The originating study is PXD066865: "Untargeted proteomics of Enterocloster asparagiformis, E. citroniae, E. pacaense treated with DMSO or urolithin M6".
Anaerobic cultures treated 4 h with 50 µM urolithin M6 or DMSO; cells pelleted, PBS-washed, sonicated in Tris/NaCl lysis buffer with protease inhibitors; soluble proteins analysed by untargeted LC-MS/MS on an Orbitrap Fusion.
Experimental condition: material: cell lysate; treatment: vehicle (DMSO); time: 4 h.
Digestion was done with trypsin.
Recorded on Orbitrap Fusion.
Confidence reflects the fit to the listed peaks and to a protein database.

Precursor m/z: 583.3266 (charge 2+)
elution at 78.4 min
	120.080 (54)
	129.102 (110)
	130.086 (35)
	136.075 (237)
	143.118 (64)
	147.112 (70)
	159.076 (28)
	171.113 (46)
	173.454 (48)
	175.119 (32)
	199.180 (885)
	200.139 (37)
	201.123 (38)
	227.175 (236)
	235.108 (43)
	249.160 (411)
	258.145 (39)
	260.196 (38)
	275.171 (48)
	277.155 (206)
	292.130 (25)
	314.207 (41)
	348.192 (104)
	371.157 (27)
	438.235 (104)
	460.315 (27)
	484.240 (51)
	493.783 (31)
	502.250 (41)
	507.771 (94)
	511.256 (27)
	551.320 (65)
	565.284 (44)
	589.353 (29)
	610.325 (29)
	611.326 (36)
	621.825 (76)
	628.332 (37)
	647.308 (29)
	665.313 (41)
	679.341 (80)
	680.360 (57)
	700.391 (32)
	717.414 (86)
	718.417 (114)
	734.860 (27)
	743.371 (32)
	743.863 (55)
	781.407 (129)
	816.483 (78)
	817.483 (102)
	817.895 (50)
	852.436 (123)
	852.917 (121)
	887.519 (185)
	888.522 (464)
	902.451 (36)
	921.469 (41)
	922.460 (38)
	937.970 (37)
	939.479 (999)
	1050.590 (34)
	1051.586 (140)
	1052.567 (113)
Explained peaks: y1 +K 147.11 | y2 +Q 275.17 | y3 +Y 438.24 | y4 +L 551.32 | y5 +E 680.36 | y6 +T 781.41 | y8 +SA 939.48 | y9 +I 1052.57 | b2 +II 227.18 | b3 +S 314.21 | y1-H2O 129.10 | y1-NH3 130.09 | y2-NH3 258.15 | y8-H2O 921.47 | a2 199.18 | SA internal 159.08 | IS internal 201.12 | YQ internal 292.13 | imm(Y) 136.08
First choice: IISATELYQK
Posterior probability: 99%
Modified residues: none | Calculated mass: 1164.6390 Da | Precursor mass error: -0.3 ppm | Explained intensity: 48% | Cleavages seen: 9 of 9 | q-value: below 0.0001 | Residues the ladder does not order: none
Another precursor seems to contribute: IYAVQETVIK/2 at m/z 582.34, with y2 260.20 | b2 277.16 | b3 348.19 | y4 460.32 | y5 589.35 | y6 717.41 | y7 816.48 | y8 887.52